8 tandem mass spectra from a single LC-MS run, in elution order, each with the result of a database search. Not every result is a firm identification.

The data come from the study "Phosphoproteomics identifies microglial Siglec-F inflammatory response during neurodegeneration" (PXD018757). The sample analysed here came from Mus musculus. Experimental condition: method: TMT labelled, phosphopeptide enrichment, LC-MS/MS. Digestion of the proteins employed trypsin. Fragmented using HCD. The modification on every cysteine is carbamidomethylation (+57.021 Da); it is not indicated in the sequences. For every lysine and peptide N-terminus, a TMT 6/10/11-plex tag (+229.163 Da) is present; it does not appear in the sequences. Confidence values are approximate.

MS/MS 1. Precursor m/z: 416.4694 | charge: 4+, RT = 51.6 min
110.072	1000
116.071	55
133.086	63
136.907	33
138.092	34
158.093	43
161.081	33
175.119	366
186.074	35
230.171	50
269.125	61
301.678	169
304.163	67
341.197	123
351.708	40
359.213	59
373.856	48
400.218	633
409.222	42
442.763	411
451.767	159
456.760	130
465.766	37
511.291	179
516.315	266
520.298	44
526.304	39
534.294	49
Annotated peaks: y_1 +R 175.119; y_2 +E 304.163; y_4 +VL 516.315; b_1 +E 359.213; b_3^2 +SR 301.678; y_1-NH3 158.093; y_3-NH3 400.218; b_6-H3PO4^2 456.760; H immonium 110.072; cleaved tag 230.171
Candidate: ESRQS(ph)IHVLER
Probability: 0.90
Alternatives: ES(ph)RQSIHVLER (confidence 0.05)

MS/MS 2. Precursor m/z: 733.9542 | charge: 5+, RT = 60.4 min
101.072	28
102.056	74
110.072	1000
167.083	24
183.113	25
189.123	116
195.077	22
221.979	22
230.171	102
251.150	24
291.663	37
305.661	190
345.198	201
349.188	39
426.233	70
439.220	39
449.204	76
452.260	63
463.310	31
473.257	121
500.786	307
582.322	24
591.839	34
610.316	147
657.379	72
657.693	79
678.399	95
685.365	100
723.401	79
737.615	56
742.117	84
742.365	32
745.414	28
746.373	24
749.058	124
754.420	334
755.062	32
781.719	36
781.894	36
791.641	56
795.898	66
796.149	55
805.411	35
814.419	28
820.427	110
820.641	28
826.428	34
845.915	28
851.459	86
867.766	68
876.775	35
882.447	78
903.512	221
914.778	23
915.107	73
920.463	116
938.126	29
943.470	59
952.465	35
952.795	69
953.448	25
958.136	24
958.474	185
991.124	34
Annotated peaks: y_2 +VA 189.123; b_1 +D 345.198; b_2 +Q 473.257; b_3 +H 610.316; b_3^2 305.661; b_4 +L 723.401; b_5 +Q 851.459; b_5^2 426.233; b_9^2 754.420; b_9-H2O^2 745.414; a_3 582.322; internal-HL 251.150; internal-PSKD 657.379; Q immonium 101.072; E immonium 102.056; H immonium 110.072; cleaved tag 230.171
Candidate: DQHLQPSKDHRTSAS(ph)DVDADNNHLGAEVA
Probability: 0.30
Alternatives: DQHLQPSKDHRTS(ph)ASDVDADNNHLGAEVA (confidence 0.25); DQHLQPS(ph)KDHRTSASDVDADNNHLGAEVA (confidence 0.20); DQHLQPSKDHRT(ph)SASDVDADNNHLGAEVA (confidence 0.15)

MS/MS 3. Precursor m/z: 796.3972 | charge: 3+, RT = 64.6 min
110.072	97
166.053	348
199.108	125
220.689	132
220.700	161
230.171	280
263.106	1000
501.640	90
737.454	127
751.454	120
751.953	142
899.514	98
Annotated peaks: y_1 +M(ox) 166.053; y_2 +P 263.106; b_8^2 751.454; y_2-CH4SO 199.108; b_11-NH3^2 899.514; cleaved tag 230.171; b_8^2 13C 751.953
Candidate: KKGQEGGEPSEET(ph)PM(ox)
Probability: 0.40
Alternatives: KKGQEGGEPS(ph)EETPM(ox) (confidence 0.20); another sequence or form (confidence 0.40)

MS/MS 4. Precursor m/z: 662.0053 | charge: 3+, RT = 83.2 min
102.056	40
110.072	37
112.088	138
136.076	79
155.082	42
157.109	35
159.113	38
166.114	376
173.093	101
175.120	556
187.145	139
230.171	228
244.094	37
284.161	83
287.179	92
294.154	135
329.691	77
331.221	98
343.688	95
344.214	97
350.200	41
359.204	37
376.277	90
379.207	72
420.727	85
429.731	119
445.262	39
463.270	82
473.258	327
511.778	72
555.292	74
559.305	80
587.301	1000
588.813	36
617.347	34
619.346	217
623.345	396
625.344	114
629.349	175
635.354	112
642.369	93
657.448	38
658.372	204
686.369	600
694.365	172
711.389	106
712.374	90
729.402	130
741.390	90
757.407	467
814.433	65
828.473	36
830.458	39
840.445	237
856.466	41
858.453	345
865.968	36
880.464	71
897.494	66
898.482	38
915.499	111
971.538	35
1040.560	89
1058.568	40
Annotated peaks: y_1 +R 175.120; y_2 +R 331.221; y_2^2 166.114; y_4^2 +LE 287.179; b_1 +N 344.214; b_2 +E 473.258; b_3 +N 587.301; b_4 +V 686.369; b_5 +A 757.407; b_6 +T 858.453; b_7 +L 971.538; b_8 +S 1058.568; y_1-H2O 157.109; y_5-H3PO4 642.369; y_6-H3PO4 729.402; y_7-H3PO4 828.473; y_8-H3PO4 915.499; b_6-H2O 840.445; b_8-H2O 1040.560; b_14-H3PO4^2 856.466; a_2 445.262; a_3 559.305; a_4 658.372; a_6 830.458; prec-H3PO4^3 629.349; internal-AT-H2O 155.082; internal-AT 173.093; internal-EN 244.094; E immonium 102.056; R-NH3 immonium 112.088; cleaved tag 230.171
Candidate: NENVATLSVSS(ph)LERR
Probability: 0.85
Alternatives: NENVATLSVS(ph)SLERR (confidence 0.15)

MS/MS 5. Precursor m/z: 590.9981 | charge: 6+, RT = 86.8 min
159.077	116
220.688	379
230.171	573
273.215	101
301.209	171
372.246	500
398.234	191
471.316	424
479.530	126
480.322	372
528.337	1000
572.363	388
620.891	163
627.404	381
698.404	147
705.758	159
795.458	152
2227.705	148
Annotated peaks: y_4^2 480.322; y_6^2 +PS 572.363; y_7^2 +P 620.891; b_1 +A 301.209; b_2 +A 372.246; b_3 +V 471.316; b_4 +G 528.337; b_5 +V 627.404; a_1 273.215; internal-TG 159.077; internal-PNKE 698.404; internal-PPNKE 795.458; cleaved tag 230.171
Candidate: AAVGVTGNDITT(ph)PPNKEPPPSPEKK
Probability: 0.50
Alternatives: AAVGVT(ph)GNDITTPPNKEPPPSPEKK (confidence 0.25); AAVGVTGNDIT(ph)TPPNKEPPPSPEKK (confidence 0.15)

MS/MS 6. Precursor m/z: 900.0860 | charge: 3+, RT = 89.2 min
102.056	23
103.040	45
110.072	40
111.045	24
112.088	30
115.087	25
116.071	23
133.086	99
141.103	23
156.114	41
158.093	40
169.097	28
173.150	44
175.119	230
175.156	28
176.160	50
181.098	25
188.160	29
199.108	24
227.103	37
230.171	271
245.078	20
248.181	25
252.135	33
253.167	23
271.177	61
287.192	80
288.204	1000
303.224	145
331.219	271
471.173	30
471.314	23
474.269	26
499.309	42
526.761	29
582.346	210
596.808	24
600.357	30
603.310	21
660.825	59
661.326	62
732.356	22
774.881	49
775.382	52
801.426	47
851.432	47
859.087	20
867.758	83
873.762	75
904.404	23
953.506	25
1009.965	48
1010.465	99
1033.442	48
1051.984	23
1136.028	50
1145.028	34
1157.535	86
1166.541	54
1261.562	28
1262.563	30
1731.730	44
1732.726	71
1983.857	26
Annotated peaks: y_1 +R 175.119; y_2 +L 288.204; y_4 +AD 474.269; y_5 +E 603.310; y_6 +E 732.356; y_11^2 660.825; y_13^2 +LD 774.881; y_17^2 1009.965; b_1 +T 331.219; b_3 +PA 499.309; b_20^2 1262.563; y_1-NH3 158.093; y_2-NH3 271.177; b_4-H3PO4 582.346; a_1 303.224; a_3 471.314; internal-PA-CO 141.103; internal-PA 169.097; internal-PE-CO 199.108; internal-PE 227.103; internal-ED 245.078; internal-PEED 471.173; E immonium 102.056; R-NH3 immonium 112.088; cleaved tag 230.171; y_11^2 13C 661.326; y_13^2 13C 775.382; y_17^2 13C 1010.465
Candidate: TPAT(ph)PEEDLDETTTREEADLR
Probability: 0.99

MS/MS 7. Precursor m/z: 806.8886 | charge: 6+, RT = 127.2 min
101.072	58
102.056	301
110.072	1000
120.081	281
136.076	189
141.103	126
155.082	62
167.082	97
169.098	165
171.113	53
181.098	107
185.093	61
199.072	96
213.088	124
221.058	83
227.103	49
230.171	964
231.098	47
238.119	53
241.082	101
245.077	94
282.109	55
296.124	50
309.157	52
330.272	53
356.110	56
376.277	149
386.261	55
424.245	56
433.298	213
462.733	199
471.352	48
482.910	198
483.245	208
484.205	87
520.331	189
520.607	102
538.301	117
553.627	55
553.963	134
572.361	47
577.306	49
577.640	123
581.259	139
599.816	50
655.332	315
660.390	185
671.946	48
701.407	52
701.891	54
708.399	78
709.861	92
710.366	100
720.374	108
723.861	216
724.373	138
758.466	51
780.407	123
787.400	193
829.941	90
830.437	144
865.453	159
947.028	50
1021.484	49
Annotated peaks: y_1 +K 376.277; y_2 +G 433.298; y_3 +S 520.331; b_6 787.400; b_7^2 +H 462.733; b_11^2 655.332; b_12^2 +H 723.861; b_12^3 482.910; b_13^2 +L 780.407; b_13^3 520.607; b_14^2 +V 829.941; b_14^3 553.627; b_15^2 +A 865.453; b_15^3 577.306; y_5-CH4SO 660.390; internal-DVK 572.361; internal-EDVK 701.407; Q immonium 101.072; E immonium 102.056; H immonium 110.072; cleaved tag 230.171; b_12^3 13C 483.245; b_14^2 13C 830.437
Candidate: CGSGPVHISGQHLVAVEEDAES(ph)EDEDEEDVKLLGM(ox)SGK
Probability: 0.80
Alternatives: CGSGPVHISGQHLVAVEEDAESEDEDEEDVKLLGM(ox)S(ph)GK (confidence 0.05)

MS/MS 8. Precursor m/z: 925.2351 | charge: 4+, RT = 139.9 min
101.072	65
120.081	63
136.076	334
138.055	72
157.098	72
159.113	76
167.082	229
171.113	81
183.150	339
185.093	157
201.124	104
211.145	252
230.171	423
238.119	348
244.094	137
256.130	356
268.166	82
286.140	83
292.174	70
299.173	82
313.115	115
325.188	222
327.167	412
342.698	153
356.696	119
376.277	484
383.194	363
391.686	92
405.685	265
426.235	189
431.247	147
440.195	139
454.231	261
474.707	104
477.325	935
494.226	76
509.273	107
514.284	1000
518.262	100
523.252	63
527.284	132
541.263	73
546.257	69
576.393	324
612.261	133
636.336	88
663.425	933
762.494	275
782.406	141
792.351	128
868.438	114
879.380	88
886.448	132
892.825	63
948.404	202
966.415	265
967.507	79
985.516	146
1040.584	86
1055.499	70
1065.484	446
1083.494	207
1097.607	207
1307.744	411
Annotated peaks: y_1 +K 376.277; y_2 +T 477.325; y_3 +V 576.393; y_4 +S 663.425; y_5 +V 762.494; y_7 +DY 1040.584; y_8 +G 1097.607; y_10 +PL 1307.744; b_2 +SN 431.247; b_3 +T(ph) 612.261; b_8 1083.494; b_3-H3PO4 514.284; b_5-H2O 792.351; b_6-H2O 879.380; b_7-H3PO4 886.448; b_7-H2O 966.415; b_8-H3PO4 985.516; b_8-H2O 1065.484; a_8 1055.499; internal-PS-CO 157.098; internal-PS-H2O 167.082; internal-AV 171.113; internal-PL-CO 183.150; internal-PS 185.093; internal-VT 201.124; internal-PL 211.145; internal-PSA-H2O 238.119; internal-NE 244.094; internal-PSA 256.130; internal-PLG 268.166; internal-PTS 286.140; internal-PLN 325.188; internal-PSAA 327.167; internal-PLGD 383.194; internal-TPLN 426.235; internal-PLNE 454.231; internal-PSAAVT 527.284; internal-PLNES 541.263; internal-PLGDY 546.257; Q immonium 101.072; Y immonium 136.076; cleaved tag 230.171
Candidate: SNT(ph)PTSSVPSAAVTPLNESLQPLGDYVSVTK
Probability: 0.90